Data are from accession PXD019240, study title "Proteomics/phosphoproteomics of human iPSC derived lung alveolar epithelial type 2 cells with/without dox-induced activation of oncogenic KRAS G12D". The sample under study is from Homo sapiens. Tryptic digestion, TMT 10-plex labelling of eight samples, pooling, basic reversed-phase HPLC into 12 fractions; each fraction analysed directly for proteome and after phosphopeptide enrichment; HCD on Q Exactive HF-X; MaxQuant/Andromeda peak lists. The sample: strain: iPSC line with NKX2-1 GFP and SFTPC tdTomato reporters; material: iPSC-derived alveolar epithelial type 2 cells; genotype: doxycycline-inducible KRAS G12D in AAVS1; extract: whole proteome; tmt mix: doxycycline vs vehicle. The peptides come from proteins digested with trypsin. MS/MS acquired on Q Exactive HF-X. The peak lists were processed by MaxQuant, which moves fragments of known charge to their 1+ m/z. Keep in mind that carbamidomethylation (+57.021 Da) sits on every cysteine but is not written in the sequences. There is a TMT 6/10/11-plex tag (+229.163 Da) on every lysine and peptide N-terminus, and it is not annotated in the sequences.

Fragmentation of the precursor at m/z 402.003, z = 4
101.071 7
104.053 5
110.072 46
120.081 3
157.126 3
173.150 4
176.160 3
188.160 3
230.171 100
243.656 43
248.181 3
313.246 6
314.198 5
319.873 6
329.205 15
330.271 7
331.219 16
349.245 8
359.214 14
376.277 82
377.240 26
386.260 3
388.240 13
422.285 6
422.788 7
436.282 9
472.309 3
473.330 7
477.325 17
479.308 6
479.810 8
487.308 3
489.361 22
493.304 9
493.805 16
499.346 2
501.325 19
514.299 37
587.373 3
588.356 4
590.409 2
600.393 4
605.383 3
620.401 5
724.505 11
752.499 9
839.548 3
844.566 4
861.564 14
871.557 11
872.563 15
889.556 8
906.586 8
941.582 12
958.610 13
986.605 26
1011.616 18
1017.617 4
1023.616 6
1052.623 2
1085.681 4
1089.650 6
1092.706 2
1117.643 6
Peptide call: FHKNMIK
Confidence in the match: almost certain, 99%
Mods: only the fixed ones | Molecular formula: C66[13C]12H128N15[15N]3O15S | Calculated monoisotopic mass: 1603.9841 Da | Bond coverage: 6 of 6 | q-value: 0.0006 | Taxon: Homo sapiens
Peak identities: {"376.28": "y(1)+", "489.36": "y(2)+", "620.40": "y(3)+", "377.24": "b(1)+", "514.30": "b(2)+", "871.56": "b(3)+", "436.28": "b(3)++", "493.30": "b(4)++", "329.21": "b(4)+++", "359.21": "y(4)-NH3++", "349.25": "a(1)+", "104.05": "imm. M", "110.07": "imm. H", "120.08": "imm. F", "230.17": "tag ion"}